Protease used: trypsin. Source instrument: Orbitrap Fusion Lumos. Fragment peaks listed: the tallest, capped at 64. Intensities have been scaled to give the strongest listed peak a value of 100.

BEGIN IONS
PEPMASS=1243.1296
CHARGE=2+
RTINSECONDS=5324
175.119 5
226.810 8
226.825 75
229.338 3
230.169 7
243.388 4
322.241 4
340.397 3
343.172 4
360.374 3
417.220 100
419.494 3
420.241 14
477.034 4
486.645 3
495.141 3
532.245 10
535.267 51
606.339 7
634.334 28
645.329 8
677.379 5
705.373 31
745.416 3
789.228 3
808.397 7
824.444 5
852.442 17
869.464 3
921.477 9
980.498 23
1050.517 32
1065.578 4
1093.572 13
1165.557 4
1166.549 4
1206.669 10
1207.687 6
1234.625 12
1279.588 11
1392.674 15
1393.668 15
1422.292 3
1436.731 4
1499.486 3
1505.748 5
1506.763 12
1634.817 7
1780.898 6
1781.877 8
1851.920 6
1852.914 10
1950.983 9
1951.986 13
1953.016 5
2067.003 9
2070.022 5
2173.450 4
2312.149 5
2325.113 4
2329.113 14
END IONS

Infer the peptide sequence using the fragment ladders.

In neutral form, the 2+ precursor at m/z 1243.1296 has a mass of 2484.245 Da.

y fragments, read from the C-terminus, starting with one water and one proton (19.018):
y1 175.119: +156.101 = R
y(n) 417.220: +242.101 = perhaps N + Q (order unknown)
y(n) 532.245: +115.025 = D
y(n) 645.329: +113.084 = L/I
y(n) 808.397: +163.068 = Y
y(n) 921.477: +113.080 = L/I
y(n) 1050.517: +129.040 = E
y(n) 1165.557: +115.040 = D
y(n) 1279.588: +114.031 = N
y(n) 1392.674: +113.086 = L/I
y(n) 1505.748: +113.074 = L/I
y(n) 1851.920: +346.172 = residues not identified by this step
y(n) 1950.983: +99.063 = V
End of the y ladder to MH+: 534.27 = maybe D + D, after taking off the terminal +304.21

Beginning at a proton (1.007), read the b ions from the N-terminus:
b1 420.241: +419.234 = D with the terminal +304.21
b2 535.267: +115.026 = D
b3 634.334: +99.067 = V
b4 705.373: +71.039 = A
b5 852.442: +147.069 = F
b6 980.498: +128.056 = Q
b7 1093.572: +113.074 = L/I
b8 1206.669: +113.097 = L/I

Partial sequence: (tmtpro)-DDVAFQLLNDELYLD<gap 242.101>R. Leu and Ile weigh the same, so both are written L.

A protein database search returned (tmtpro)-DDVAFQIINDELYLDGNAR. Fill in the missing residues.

The gap of 242.101 is GNA, calculated 242.102.
Peptide mass: 2484.246 Da (calculated).

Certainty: secure
Peak identities: {"y1 +R": 175.12, "y4 +GNA": 417.22, "y5 +D": 532.25, "y6 +L": 645.33, "y7 +Y": 808.40, "y8 +L": 921.48, "y9 +E": 1050.52, "y10 +D": 1165.56, "y11 +N": 1279.59, "y12 +I": 1392.67, "y13 +I": 1505.75, "y15 +FQ": 1780.90, "y16 +A": 1851.92, "y17 +V": 1950.98, "b1 +(tmtpro)-D": 420.24, "b2 +D": 535.27, "b3 +V": 634.33, "b4 +A": 705.37, "b5 +F": 852.44, "b6 +Q": 980.50, "b7 +I": 1093.57, "b8 +I": 1206.67, "y3-NH3": 343.17, "a3": 606.34, "a4": 677.38, "a5": 824.44, "p-NH3++": 1234.63, "y12 iso1": 1393.67, "y16 iso1": 1852.91, "y17 iso1": 1951.99}